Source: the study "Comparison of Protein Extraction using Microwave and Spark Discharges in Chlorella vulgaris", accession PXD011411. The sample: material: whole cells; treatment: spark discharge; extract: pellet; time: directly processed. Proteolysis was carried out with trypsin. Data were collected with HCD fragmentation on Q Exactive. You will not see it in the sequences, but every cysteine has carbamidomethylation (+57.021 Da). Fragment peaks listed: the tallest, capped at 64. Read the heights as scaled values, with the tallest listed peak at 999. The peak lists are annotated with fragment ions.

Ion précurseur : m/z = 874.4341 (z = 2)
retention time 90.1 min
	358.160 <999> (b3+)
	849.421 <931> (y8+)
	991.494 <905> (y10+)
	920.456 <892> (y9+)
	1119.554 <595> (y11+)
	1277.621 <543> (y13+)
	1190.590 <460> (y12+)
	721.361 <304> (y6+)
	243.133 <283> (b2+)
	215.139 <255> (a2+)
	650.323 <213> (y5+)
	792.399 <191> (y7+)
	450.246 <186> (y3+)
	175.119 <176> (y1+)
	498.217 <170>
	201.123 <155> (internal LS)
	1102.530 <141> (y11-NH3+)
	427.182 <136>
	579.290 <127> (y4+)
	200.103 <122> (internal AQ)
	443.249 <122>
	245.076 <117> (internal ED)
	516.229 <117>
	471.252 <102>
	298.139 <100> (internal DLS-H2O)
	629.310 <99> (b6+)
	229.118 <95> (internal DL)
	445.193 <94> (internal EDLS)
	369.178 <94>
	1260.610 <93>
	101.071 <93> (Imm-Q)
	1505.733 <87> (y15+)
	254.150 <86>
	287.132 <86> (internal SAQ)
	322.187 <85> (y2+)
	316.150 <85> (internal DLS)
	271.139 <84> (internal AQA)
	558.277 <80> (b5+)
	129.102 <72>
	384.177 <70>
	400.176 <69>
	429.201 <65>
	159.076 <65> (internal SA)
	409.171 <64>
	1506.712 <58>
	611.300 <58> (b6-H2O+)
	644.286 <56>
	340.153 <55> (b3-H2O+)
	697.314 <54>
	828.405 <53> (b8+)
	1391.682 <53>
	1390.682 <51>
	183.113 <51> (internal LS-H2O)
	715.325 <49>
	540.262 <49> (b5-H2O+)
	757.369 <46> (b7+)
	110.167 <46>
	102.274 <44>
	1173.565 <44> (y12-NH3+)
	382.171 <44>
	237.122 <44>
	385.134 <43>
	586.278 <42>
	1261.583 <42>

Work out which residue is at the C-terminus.
R (arginine).

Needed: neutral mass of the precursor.
1746.854 Da = 2 × (m/z − 1.00728).

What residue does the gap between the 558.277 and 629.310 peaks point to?
A difference of 71.033 is observed; it matches alanine (A), residue mass 71.037.

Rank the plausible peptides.
IEDLSAQAAGAAAEQFR - 99%